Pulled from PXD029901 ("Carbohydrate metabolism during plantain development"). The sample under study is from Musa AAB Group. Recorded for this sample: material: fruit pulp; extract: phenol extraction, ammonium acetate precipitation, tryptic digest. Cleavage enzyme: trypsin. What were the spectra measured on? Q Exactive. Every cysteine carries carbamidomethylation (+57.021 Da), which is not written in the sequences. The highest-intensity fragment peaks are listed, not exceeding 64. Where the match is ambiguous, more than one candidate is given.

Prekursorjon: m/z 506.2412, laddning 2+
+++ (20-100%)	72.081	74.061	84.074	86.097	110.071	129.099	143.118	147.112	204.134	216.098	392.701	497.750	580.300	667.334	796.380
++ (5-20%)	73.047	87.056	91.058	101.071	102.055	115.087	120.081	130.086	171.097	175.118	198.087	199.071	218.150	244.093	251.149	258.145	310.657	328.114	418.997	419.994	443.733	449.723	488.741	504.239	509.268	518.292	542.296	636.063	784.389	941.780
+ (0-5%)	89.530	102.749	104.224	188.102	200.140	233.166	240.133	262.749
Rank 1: TNESAGAYAK
Match confidence: confident
Alternative assignments: n/a
Modified residues: none
Molecular formula: C42H66N12O17
Calculated monoisotopic mass: 1010.4669 Da
Error: +0.9 ppm
Cleavages seen: 6 of 9
Source protein: GDSL-like Lipase/Acylhydrolase (MUK42_11622, A0A9E7GS41)
Measured neutral mass: 1010.468 Da
Stretches of unproven order: T1-N2, G6-Y8
Annotation: {"y1": 147.11, "y2": 218.15, "y5": 509.27, "y6": 580.30, "y7": 667.33, "y8": 796.38, "b2": 216.10, "y1-NH3": 130.09, "y2-H2O": 200.14, "b2-H2O": 198.09, "b2-NH3": 199.07, "b3-NH3": 328.11, "a1": 74.06, "a2": 188.10, "imm N": 87.06, "imm E": 102.06}